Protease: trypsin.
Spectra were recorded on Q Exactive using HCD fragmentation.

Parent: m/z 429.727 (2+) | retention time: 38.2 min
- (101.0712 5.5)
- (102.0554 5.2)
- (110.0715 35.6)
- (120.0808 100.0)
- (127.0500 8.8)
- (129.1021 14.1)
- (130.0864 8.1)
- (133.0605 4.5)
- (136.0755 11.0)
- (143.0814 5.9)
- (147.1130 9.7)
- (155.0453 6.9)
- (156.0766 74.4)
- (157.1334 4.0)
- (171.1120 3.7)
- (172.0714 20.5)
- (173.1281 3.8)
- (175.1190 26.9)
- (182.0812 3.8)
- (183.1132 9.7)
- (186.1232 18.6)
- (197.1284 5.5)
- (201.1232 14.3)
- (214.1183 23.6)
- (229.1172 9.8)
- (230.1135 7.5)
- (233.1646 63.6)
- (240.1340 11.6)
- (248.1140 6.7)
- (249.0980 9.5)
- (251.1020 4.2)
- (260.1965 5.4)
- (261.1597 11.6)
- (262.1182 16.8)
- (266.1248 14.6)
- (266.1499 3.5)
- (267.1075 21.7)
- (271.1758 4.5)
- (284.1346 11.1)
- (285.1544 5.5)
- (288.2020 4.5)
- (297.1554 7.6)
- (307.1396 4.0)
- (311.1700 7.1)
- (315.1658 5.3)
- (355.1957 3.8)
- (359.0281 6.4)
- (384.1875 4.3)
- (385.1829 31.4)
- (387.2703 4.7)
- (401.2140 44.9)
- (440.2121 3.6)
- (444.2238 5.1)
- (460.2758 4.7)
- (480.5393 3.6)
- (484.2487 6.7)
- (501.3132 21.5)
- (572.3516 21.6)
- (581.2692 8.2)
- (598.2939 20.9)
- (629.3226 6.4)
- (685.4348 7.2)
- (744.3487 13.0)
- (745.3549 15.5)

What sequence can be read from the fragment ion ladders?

The uncharged mass of the precursor at m/z 429.727 (2+) is 857.439 Da.

y series read C-terminus first; origin at water plus a proton (19.018):
y1 156.0766: +137.0588 = H
y2 284.1346: +128.0580 = Q
y3 385.1829: +101.0483 = T
y4 484.2487: +99.0658 = V
y5 598.2939: +114.0452 = N
y6 745.3549: +147.0610 = F
Interval from the last y ion to the full peptide (MH+): 113.09 = L/I

The assignment is IFNVTQH, and calculation gives its mass as 857.440 Da. The masses do not tell L from I, so that choice is not read from the ladders.

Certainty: 99%
Marked peaks:
imm Q: 101.0712
imm H: 110.0715
imm F: 120.0808
y1: 156.0766
int(VT-CO): 173.1281
int(VT-H2O): 183.1132
int(NV-CO): 186.1232
int(VT): 201.1232
int(NV): 214.1183
int(TQ): 230.1135
a2: 233.1646
b2: 261.1597
int(FN): 262.1182
y2-H2O: 266.1248
y2-NH3: 267.1075
y2: 284.1346
int(NVT-H2O): 297.1554
int(NVT): 315.1658
y3: 385.1829
y4: 484.2487
y5-NH3: 581.2692
y5: 598.2939
y6: 745.3549